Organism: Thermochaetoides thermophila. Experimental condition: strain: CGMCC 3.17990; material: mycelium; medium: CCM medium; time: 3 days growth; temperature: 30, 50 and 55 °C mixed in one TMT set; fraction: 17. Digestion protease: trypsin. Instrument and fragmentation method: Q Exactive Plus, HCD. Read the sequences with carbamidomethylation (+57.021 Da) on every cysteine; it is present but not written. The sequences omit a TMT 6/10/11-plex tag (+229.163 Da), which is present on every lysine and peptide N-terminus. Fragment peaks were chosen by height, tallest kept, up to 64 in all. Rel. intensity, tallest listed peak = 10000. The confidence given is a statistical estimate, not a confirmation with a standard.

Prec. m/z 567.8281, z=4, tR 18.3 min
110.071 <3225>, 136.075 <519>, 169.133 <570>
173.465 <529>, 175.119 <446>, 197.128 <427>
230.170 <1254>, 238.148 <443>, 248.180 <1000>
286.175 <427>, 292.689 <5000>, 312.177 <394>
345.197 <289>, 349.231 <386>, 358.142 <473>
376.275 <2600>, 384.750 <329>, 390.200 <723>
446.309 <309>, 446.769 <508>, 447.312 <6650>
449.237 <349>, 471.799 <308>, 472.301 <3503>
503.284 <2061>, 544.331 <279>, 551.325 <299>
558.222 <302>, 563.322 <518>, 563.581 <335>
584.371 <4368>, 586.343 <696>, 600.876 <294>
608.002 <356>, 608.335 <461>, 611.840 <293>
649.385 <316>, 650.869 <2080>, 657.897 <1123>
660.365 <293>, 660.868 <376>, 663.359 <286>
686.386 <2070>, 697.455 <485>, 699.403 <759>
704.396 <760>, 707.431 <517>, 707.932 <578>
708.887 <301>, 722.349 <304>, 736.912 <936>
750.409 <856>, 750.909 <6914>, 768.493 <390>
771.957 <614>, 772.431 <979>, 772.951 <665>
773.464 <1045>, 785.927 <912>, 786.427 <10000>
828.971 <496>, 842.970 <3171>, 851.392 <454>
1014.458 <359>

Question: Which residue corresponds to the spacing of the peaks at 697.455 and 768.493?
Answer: Gap 71.038: alanine (A), residue mass 71.037.

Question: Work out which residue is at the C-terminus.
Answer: K, that is, lysine.

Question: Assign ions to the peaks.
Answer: y1 +K (376.28); y2 +A (447.31); y3 +H (584.37); y3 2+ (292.69); y4 +I (697.46); y4 2+ (349.23); y5 +A (768.49); y5 2+ (384.75); y10 2+ (663.36); b1 +D (345.20); b4 +AGL (586.34); b5 2+ +K (472.30); b8 2+ +PME (650.87); b9 2+ +A (686.39); b10 2+ +E (750.91); b11 2+ +A (786.43); b12 2+ +I (842.97); b13 3+ +H (608.00); p-H2O 4+ (563.32); internal-PME (358.14); internal-PMEAE (558.22); imm H (110.07); whole tag (230.17); b13 3+ 13C (608.34)

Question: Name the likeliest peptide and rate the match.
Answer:
1) DAGLKPMEAEAIHAK, 99%

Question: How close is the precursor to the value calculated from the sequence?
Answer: Calculation gives m/z 567.8302, hence an error of -3.7 ppm.

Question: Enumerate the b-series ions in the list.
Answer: b1, b4, b5, b8, b9, b10, b11, b12 and b13.